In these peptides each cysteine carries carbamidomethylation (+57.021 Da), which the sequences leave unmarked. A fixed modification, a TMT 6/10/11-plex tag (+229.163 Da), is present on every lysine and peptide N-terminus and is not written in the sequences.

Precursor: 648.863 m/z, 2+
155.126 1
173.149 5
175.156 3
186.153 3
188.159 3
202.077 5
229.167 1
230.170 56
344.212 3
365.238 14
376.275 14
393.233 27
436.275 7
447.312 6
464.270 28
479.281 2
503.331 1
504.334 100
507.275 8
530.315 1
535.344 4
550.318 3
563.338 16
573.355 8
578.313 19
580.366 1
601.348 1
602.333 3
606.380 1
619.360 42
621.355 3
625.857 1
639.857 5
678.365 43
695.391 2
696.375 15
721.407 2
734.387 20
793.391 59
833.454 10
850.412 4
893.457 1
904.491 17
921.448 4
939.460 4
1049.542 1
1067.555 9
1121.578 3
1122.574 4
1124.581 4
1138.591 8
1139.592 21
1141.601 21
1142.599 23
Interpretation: YAVDN[Deamidated]GAK
P(correct): 0.99
Modifications: deamidation on N5
Elemental formula: C52[13C]8H95N11[15N]2O18
Explained intensity: 72%
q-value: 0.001
Fragment assignments: 230.170 (cleaved tag); 365.238 (a1); 376.275 (y1); 393.233 (b1); 436.275 (a2); 447.312 (y2); 464.270 (b2); 504.334 (y3); 535.344 (a3); 563.338 (b3); 601.348 (y4-H2O); 602.333 (y4-NH3); 619.360 (y4); 639.857 (precursor-H2O²⁺); 678.365 (b4); 734.387 (y5); 793.391 (b5); 833.454 (y6); 850.412 (b6); 893.457 (a7); 904.491 (y7); 921.448 (b7)

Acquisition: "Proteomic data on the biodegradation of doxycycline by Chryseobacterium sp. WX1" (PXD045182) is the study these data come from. The sample derives from Chryseobacterium sp. P567. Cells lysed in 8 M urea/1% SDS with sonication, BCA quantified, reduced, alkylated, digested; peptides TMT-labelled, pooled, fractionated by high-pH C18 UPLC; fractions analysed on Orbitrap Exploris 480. Recorded for this sample: strain: WX1; material: cells; time: 24 h; medium: doxycycline degradation medium. The peptides result from digestion with trypsin. Fragmentation: HCD; instrument: Orbitrap Exploris 480.